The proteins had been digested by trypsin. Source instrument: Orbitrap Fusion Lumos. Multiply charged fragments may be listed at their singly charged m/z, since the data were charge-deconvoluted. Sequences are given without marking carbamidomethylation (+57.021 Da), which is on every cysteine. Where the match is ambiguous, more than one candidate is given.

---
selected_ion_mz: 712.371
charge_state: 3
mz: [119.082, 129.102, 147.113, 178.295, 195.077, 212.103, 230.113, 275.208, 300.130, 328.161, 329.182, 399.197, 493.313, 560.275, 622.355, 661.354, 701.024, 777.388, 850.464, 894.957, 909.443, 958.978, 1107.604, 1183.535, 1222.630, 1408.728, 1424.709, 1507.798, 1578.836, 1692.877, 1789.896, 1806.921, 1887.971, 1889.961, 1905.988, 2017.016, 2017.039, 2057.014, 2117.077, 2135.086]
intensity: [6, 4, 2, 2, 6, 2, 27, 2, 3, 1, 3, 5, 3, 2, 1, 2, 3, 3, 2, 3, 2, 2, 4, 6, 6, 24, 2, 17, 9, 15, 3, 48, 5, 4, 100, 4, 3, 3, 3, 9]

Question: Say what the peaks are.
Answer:
147.11 → y1 +K
275.21 → y2 +K
493.31 → y4 +AF
622.36 → y5 +E
850.46 → y7 +DI
1107.60 → y9 +EK
1222.63 → y10 +D
661.35 → y11^2 +V
1408.73 → y12 +S
1507.80 → y13 +V
1578.84 → y14 +A
1692.88 → y15 +N
1806.92 → y16 +N
1905.99 → y17 +V
230.11 → b2 +TQ
329.18 → b3 +V
129.10 → y1-H2O
1789.90 → y16-NH3
894.96 → y16-H2O^2
1887.97 → y17-H2O
2017.02 → y18-NH3
212.10 → b2-H2O
2135.09 → precursor
300.13 → int NNA
328.16 → int VNN
399.20 → int VNNA

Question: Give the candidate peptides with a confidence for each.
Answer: TQVNNAVSVDEKDIEAFKK [0.99]

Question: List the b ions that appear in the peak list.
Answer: b2 and b3.